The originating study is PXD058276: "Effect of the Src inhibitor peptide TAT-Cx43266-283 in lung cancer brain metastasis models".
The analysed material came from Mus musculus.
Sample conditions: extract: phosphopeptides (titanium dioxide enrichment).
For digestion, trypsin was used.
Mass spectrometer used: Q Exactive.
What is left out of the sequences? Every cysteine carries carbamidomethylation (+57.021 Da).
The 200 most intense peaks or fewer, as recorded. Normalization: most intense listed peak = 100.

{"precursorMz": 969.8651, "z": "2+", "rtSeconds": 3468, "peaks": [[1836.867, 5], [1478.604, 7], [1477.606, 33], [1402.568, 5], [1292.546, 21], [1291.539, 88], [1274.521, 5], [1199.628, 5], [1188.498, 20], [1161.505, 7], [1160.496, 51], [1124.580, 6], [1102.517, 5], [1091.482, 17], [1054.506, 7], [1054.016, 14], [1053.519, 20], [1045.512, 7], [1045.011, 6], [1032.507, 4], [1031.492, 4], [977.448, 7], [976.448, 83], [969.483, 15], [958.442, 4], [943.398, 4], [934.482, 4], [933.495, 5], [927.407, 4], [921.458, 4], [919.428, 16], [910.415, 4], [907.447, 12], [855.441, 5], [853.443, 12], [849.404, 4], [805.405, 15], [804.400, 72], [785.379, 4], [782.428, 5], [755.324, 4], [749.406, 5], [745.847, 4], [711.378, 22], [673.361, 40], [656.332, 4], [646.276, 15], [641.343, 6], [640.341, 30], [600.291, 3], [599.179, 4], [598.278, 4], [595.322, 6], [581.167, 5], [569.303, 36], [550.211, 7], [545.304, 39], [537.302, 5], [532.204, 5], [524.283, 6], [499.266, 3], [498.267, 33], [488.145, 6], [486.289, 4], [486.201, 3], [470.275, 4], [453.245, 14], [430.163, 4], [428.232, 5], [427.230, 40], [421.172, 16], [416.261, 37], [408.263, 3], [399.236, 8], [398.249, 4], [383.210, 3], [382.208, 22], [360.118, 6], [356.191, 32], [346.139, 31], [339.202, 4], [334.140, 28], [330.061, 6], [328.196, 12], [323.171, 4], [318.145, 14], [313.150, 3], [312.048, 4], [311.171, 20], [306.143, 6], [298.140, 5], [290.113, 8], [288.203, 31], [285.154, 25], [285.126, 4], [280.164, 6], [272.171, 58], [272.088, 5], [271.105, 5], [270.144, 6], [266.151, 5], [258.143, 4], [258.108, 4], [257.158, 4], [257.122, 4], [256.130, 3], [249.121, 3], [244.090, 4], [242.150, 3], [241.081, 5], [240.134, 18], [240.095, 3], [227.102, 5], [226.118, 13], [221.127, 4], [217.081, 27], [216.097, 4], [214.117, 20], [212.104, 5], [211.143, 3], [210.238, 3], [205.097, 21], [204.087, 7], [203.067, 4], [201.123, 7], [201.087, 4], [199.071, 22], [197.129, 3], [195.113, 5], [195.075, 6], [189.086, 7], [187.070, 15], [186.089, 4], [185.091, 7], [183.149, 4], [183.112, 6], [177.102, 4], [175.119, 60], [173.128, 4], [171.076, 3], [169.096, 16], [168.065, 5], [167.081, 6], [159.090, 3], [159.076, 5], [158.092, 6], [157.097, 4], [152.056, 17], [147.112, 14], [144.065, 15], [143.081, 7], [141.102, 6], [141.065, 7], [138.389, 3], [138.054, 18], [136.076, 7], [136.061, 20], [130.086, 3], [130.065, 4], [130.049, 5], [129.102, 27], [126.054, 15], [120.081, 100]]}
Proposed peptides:
1. DTFGEMS(ph)DGDMQEQLR (prob. 0.99)
Modifications: phosphorylation on S7 | Formula: C74H116N21O34PS2 | Precursor mass error: -0.8 ppm | Intensity explained: 48% | Bond coverage: 12 of 15 | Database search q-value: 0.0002 | Species: Mus musculus | Neutral mass: 1937.716 Da
Ions assigned:
175.12	y1
288.20	y2
416.26	y3
545.30	y4
673.36	y5
804.40	y6
919.43	y7
976.45	y8
1091.48	y9
217.08	b2
421.17	b4
550.21	b5
158.09	y1-17
398.25	y3-18
399.24	y3-17
656.33	y5-17
958.44	y8-18
1160.50	y10-98
1291.54	y11-98
646.28	y11-98^2+
1477.61	y13-98
199.07	b2-18
346.14	b3-18
532.20	b5-18
189.09	a2
159.08	int. GE-28
177.10	int. FG-28
187.07	int. GE
205.10	int. FG
221.13	int. TF-28
240.10	int. QE-18
242.15	int. QL
249.12	int. TF
258.11	int. QE
306.14	int. TFG
334.14	int. FGE
120.08	imm(F)
805.41	y6 isotope
977.45	y8 isotope
1161.51	y10-98 isotope
1292.55	y11-98 isotope
1478.60	y13-98 isotope